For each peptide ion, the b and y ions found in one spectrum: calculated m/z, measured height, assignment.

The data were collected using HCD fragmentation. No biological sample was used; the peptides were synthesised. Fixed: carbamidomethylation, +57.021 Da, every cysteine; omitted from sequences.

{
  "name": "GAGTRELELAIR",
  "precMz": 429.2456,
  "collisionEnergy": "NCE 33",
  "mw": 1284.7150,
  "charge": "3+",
  "mz": [927.489, 843.493, 814.405, 714.451, 685.363, 614.854, 601.367, 579.336, 572.279, 550.825, 500.301, 472.324, 443.236, 407.706, 359.240, 288.203, 287.135, 236.666, 186.087, 180.124, 175.119, 129.066],
  "rel": [6, 33, 85, 33, 42, 16, 109, 999, 39, 69, 27, 251, 13, 3, 259, 82, 4, 12, 10, 5, 191, 131],
  "assignment": ["b_9", "y_7", "b_8", "y_6", "b_7", "y_11^2", "y_5", "y_10^2", "b_6", "y_9^2", "y_8^2", "y_4", "b_5", "b_8^2", "y_3", "y_2", "b_4", "y_4^2", "b_3", "y_3^2", "y_1", "b_2"]
}

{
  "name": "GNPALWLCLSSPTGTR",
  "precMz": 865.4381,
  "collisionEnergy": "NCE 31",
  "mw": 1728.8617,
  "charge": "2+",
  "mz": [1558.805, 1461.752, 1390.715, 1277.631, 1112.556, 1091.551, 978.467, 912.440, 818.437, 779.906, 752.409, 705.353, 639.325, 639.319, 618.321, 531.289, 453.246, 340.162, 333.188, 276.167, 269.124, 175.119, 172.072],
  "rel": [39, 73, 301, 999, 10, 769, 774, 20, 216, 72, 54, 327, 120, 120, 236, 168, 176, 266, 21, 20, 118, 56, 47],
  "assignment": ["y_14", "y_13", "y_12", "y_11", "b_10", "y_10", "y_9", "b_8", "y_8", "y_14^2", "b_7", "y_7", "b_6", "y_11^2", "y_6", "y_5", "b_5", "b_4", "y_3", "y_2", "b_3", "y_1", "b_2"]
}

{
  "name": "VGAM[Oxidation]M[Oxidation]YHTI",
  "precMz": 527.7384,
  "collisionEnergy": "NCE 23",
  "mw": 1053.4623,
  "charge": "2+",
  "mz": [955.401, 898.380, 827.343, 822.327, 685.268, 680.307, 533.272, 478.204, 462.191, 449.694, 414.175, 411.667, 375.170, 370.208, 233.150, 228.134, 157.097, 132.102],
  "rel": [999, 323, 311, 325, 100, 228, 114, 818, 819, 618, 242, 318, 131, 167, 364, 175, 324, 55],
  "assignment": ["y_8", "y_7", "y_6", "b_7", "b_6", "y_5", "y_4", "y_8^2", "b_8^2", "y_7^2", "y_6^2", "b_7^2", "b_4", "y_3", "y_2", "b_3", "b_2", "y_1"]
}

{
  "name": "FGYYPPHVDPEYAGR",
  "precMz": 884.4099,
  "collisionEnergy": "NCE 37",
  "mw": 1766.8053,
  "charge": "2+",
  "mz": [1237.596, 1140.543, 1043.490, 906.432, 807.363, 692.336, 619.302, 570.775, 522.249, 466.241, 368.160, 303.178, 232.140, 205.097, 175.119],
  "rel": [151, 156, 64, 101, 117, 999, 162, 92, 159, 74, 122, 11, 10, 64, 63],
  "assignment": ["y_11", "y_10", "y_9", "y_8", "y_7", "y_6", "y_11^2", "y_10^2", "y_9^2", "y_4", "b_3", "y_3", "y_2", "b_2", "y_1"]
}

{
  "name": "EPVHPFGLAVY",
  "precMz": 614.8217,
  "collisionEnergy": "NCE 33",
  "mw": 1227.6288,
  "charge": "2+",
  "mz": [1047.562, 1002.541, 948.494, 903.472, 877.457, 766.413, 764.373, 707.351, 522.292, 501.774, 474.751, 463.230, 439.232, 281.150, 227.103, 182.081],
  "rel": [224, 26, 999, 31, 231, 89, 65, 31, 41, 17, 42, 197, 62, 233, 41, 854],
  "assignment": ["b_10", "y_9", "b_9", "y_8", "b_8", "y_7", "b_7", "b_6", "y_5", "y_9^2", "b_9^2", "b_4", "b_8^2", "y_2", "b_2", "y_1"]
}

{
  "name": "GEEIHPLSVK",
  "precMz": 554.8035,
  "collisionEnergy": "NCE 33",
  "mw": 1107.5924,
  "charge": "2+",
  "mz": [922.536, 863.426, 793.493, 776.394, 680.409, 566.257, 543.350, 461.771, 446.297, 429.198, 397.250, 340.708, 333.213, 316.114, 246.181, 187.071, 147.113],
  "rel": [124, 88, 163, 68, 448, 320, 999, 74, 89, 44, 82, 174, 141, 439, 72, 596, 438],
  "assignment": ["y_8", "b_8", "y_7", "b_7", "y_6", "b_5", "y_5", "y_8^2", "y_4", "b_4", "y_7^2", "y_6^2", "y_3", "b_3", "y_2", "b_2", "y_1"]
}

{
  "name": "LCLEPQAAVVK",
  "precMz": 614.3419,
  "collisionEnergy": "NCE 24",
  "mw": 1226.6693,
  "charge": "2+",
  "mz": [1114.593, 1081.571, 982.503, 954.562, 883.434, 841.478, 812.397, 712.435, 615.382, 557.800, 516.249, 487.324, 477.785, 416.287, 387.206, 356.721, 345.250, 274.122, 246.181, 147.113],
  "rel": [41, 18, 34, 930, 16, 422, 11, 999, 19, 235, 272, 17, 4, 29, 231, 33, 27, 791, 48, 31],
  "assignment": ["y_10", "b_10", "b_9", "y_9", "b_8", "y_8", "b_7", "y_7", "y_6", "y_10^2", "b_4", "y_5", "y_9^2", "y_4", "b_3", "y_7^2", "y_3", "b_2", "y_2", "y_1"]
}

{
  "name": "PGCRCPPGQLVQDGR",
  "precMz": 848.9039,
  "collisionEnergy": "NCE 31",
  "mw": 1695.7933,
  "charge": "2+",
  "mz": [1522.689, 1465.667, 1350.641, 1226.595, 1222.582, 1123.514, 1066.564, 1010.430, 969.511, 800.378, 733.337, 687.378, 675.824, 631.244, 562.260, 505.718, 475.226, 471.213, 347.167, 315.112, 232.140, 175.119],
  "rel": [41, 703, 37, 146, 79, 31, 384, 36, 40, 37, 82, 35, 38, 146, 58, 53, 42, 115, 43, 40, 999, 75],
  "assignment": ["b_14", "b_13", "b_12", "y_11", "b_11", "b_10", "y_10", "b_9", "y_9", "y_14^2", "b_13^2", "y_6", "b_12^2", "b_5", "b_10^2", "b_9^2", "y_4", "b_4", "y_3", "b_3", "y_2", "y_1"]
}

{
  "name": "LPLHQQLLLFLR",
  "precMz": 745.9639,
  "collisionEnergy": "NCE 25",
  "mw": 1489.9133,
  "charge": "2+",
  "mz": [1316.809, 1280.784, 1203.725, 1167.700, 1056.656, 1030.641, 943.572, 902.582, 830.488, 774.524, 717.404, 689.422, 661.440, 640.896, 589.346, 584.353, 548.355, 461.287, 435.271, 211.144, 175.119],
  "rel": [101, 217, 49, 202, 100, 488, 108, 253, 53, 93, 110, 999, 110, 356, 140, 881, 96, 201, 143, 152, 123],
  "assignment": ["b_11", "y_10", "b_10", "y_9", "b_9", "y_8", "b_8", "y_7", "b_7", "y_6", "b_6", "y_11^2", "y_5", "y_10^2", "b_5", "y_9^2", "y_4", "b_4", "y_3", "b_2", "y_1"]
}

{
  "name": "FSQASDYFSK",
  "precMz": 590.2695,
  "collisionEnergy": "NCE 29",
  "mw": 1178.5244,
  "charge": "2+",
  "mz": [1032.463, 945.431, 817.373, 746.336, 659.304, 544.277, 516.735, 473.219, 434.203, 381.213, 373.671, 363.166, 235.108, 234.145, 147.113],
  "rel": [392, 344, 999, 648, 159, 294, 117, 160, 115, 283, 37, 145, 419, 256, 216],
  "assignment": ["y_9", "y_8", "y_7", "y_6", "y_5", "y_4", "y_9^2", "y_8^2", "b_4", "y_3", "y_6^2", "b_3", "b_2", "y_2", "y_1"]
}

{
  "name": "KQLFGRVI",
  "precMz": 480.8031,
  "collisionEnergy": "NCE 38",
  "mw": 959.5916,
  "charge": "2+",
  "mz": [832.504, 704.445, 591.361, 574.335, 517.313, 444.293, 387.271, 370.245, 365.722, 257.161, 231.170, 132.102],
  "rel": [572, 999, 691, 43, 4, 237, 24, 86, 12, 85, 52, 65],
  "assignment": ["y_7", "y_6", "y_5", "b_5", "b_4", "y_4", "y_3", "b_3", "b_6^2", "b_2", "y_2", "y_1"]
}

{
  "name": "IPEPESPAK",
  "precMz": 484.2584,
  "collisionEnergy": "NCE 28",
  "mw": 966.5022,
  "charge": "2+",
  "mz": [854.425, 821.404, 757.373, 653.314, 628.330, 531.277, 427.716, 402.235, 340.187, 315.203, 314.669, 218.150, 211.144, 147.113],
  "rel": [160, 26, 126, 11, 398, 11, 999, 38, 70, 29, 27, 11, 68, 58],
  "assignment": ["y_8", "b_8", "y_7", "b_6", "y_6", "y_5", "y_8^2", "y_4", "b_3", "y_3", "y_6^2", "y_2", "b_2", "y_1"]
}

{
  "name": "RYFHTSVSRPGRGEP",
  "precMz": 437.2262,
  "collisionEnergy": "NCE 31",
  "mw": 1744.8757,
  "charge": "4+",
  "mz": [640.329, 612.310, 604.299, 571.799, 521.275, 477.759, 467.240, 428.225, 353.177, 320.172, 302.653, 116.071],
  "rel": [74, 340, 164, 999, 717, 190, 780, 224, 125, 130, 253, 288],
  "assignment": ["y_12^2", "y_6", "b_4", "y_11^2", "y_10^2", "y_9^2", "b_3", "y_8^2", "b_5^2", "b_2", "b_4^2", "y_1"]
}